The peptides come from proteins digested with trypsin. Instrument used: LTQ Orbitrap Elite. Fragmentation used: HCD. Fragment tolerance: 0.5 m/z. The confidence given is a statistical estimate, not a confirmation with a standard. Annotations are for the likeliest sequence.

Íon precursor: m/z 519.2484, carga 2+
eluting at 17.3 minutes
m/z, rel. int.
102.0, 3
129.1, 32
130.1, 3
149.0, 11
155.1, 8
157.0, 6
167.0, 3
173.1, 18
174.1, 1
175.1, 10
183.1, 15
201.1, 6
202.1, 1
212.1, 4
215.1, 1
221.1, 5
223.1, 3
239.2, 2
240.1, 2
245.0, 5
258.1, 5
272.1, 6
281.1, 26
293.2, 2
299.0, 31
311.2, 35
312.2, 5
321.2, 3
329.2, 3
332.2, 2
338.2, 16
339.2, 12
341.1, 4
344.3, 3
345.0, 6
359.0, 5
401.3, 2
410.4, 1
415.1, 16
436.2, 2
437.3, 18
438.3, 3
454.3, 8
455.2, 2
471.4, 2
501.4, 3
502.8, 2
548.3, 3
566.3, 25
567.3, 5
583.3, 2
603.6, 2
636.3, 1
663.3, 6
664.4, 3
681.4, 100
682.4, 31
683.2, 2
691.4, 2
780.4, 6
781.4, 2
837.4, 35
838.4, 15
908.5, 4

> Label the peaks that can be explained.
175.1 -> y1, 338.2 -> y2, 437.3 -> y3, 566.3 -> y4, 681.4 -> y5, 780.4 -> y6, 837.4 -> y7, 908.5 -> y8, 201.1 -> b2, 258.1 -> b3, 321.2 -> y2-NH3, 548.3 -> y4-H2O, 663.3 -> y5-H2O, 183.1 -> b2-H2O, 240.1 -> b3-H2O, 454.3 -> b5-H2O, 583.3 -> b6-H2O, 102.0 -> a1, 173.1 -> a2, 329.2 -> a4, 438.3 -> y3 M+1, 567.3 -> y4 M+1, 682.4 -> y5 M+1, 781.4 -> y6 M+1, 838.4 -> y7 M+1

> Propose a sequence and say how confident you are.
EAGVDEVYR
Match confidence: 99%

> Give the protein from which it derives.
Histidinol dehydrogenase (hisD, B8I5V0, Ruminiclostridium cellulolyticum), residues 182 to 190.

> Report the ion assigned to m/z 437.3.
What appears at m/z 437.3 is y3, namely the last 3 residues (VYR), charge 1+.